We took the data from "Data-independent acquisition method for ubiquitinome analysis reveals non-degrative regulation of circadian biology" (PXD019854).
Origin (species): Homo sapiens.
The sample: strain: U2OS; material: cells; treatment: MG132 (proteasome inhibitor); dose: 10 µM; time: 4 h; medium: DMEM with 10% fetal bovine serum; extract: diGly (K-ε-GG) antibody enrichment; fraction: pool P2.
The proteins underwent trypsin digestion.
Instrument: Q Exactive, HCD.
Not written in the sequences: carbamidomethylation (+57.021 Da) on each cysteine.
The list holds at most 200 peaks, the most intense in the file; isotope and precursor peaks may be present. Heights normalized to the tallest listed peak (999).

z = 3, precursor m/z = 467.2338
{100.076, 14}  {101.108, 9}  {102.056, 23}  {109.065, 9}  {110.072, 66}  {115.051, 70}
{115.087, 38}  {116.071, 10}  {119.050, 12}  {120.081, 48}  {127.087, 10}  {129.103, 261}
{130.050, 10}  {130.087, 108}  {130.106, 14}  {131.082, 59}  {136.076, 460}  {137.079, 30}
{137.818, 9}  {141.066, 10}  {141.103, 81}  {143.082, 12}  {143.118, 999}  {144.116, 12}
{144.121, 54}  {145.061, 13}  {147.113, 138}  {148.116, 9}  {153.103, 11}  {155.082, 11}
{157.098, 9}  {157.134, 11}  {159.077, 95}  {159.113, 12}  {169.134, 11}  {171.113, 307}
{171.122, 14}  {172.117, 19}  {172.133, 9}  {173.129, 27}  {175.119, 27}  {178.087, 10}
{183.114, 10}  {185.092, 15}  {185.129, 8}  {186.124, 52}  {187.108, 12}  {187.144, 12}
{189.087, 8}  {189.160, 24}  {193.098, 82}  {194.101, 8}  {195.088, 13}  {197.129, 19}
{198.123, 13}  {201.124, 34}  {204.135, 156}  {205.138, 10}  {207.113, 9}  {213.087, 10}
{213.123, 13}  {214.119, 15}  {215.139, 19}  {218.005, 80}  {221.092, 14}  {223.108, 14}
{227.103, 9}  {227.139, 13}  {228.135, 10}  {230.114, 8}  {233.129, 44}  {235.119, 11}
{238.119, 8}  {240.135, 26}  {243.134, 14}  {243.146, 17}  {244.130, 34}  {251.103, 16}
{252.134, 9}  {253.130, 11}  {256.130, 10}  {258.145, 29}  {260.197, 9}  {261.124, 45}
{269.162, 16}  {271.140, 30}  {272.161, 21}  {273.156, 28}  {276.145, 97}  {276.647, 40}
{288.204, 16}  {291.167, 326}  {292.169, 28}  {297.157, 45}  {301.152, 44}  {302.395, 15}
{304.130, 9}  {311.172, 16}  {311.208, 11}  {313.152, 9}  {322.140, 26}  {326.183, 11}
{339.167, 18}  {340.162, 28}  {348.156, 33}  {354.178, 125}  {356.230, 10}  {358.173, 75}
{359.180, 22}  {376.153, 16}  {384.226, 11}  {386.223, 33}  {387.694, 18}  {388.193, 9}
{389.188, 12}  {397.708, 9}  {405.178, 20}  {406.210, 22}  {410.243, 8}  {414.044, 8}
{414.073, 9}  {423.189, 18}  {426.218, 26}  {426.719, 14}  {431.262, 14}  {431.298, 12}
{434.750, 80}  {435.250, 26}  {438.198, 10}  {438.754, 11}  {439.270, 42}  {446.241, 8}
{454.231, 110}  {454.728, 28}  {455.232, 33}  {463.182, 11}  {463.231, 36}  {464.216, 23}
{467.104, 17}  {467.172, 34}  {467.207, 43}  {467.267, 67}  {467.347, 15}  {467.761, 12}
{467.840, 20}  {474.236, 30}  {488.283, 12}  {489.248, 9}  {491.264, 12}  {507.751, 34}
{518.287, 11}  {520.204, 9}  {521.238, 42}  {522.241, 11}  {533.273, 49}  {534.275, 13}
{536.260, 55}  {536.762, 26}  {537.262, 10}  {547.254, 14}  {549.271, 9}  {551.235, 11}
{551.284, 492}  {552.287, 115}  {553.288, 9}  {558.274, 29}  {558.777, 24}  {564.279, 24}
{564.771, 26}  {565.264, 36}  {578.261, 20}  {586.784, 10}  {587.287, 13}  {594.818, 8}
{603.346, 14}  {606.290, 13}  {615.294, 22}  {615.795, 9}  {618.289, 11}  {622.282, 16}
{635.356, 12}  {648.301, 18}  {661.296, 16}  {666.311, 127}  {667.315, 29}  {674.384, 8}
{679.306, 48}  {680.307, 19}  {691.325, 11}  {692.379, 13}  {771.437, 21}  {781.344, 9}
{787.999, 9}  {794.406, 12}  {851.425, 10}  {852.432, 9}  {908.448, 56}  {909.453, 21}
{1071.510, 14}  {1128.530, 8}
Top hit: AVTGYK(gg)DPYSGK
Match confidence: 99%
Alternatives: none
PTMs: a diglycine remnant of ubiquitin on K6
Theoretical neutral mass: 1398.6779 Da
Mass error: +1.2 ppm
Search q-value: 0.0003
Source protein: Plectin (PLEC, Q15149)
Stretches of unproven order: A1-V2
Interpreted peaks: imm(K) (101.11), y(1)-H2O (129.10), y(1)-NH3 (130.09), y(1)-H2O isotope (130.11), TG-CO internal (131.08), imm(Y) (136.08), imm(Y) isotope (137.08), TG-H2O internal (141.07), a(2) (143.12), a(2) isotope (144.12), SG internal (145.06), y(1) (147.11), y(1) isotope (148.12), b(2)-H2O (153.10), TG internal (159.08), b(2) (171.11), b(2) isotope (172.12), VT-CO internal (173.13), VT-H2O internal (183.11), DP-CO internal (185.09), y(2)-H2O (186.12), y(2)-NH3 (187.11), GY-CO internal (193.10), GY-CO internal isotope (194.10), VT internal (201.12), y(2) (204.14), y(2) isotope (205.14), DP internal (213.09), GY internal (221.09), YS-CO internal (223.11), PY-CO internal (233.13), VTG-H2O internal (240.14), YS internal (251.10), VTG internal (258.15), PY internal (261.12), b(3) (272.16), y(3)-H2O (273.16), y(5)++ (276.15), y(5)++ isotope (276.65), y(3) (291.17), y(3) isotope (292.17), TGY-H2O internal (304.13), b(4)-H2O (311.17), TGY internal (322.14), PYS internal (348.16), K(gg)D internal (358.17), K(gg)D internal isotope (359.18), DPY internal (376.15), PYSG internal (405.18), YK(gg) internal (406.21), y(4) (454.23), y(4) isotope (455.23), DPYS internal (463.18), GYK(gg) internal (463.23), b(5)-H2O (474.24), YK(gg)D internal (521.24), YK(gg)D internal isotope (522.24), y(5)-H2O (533.27), y(5)-H2O isotope (534.28), y(8)++ (536.26), y(8)++ isotope (536.76), y(8)++ 2nd isotope (537.26), y(5) (551.28), y(5) isotope (552.29), y(5) 2nd isotope (553.29), TGYK(gg) internal (564.28), y(9)++ (564.77), GYK(gg)D internal (578.26), y(10)-H2O++ (606.29), y(10)++ (615.29), y(10)++ isotope (615.80), b(11)-H2O++ (618.29), y(6)-H2O (648.30), y(6) (666.31), y(6) isotope (667.32), y(7) (908.45), y(7) isotope (909.45), y(8) (1071.51), y(9) (1128.53)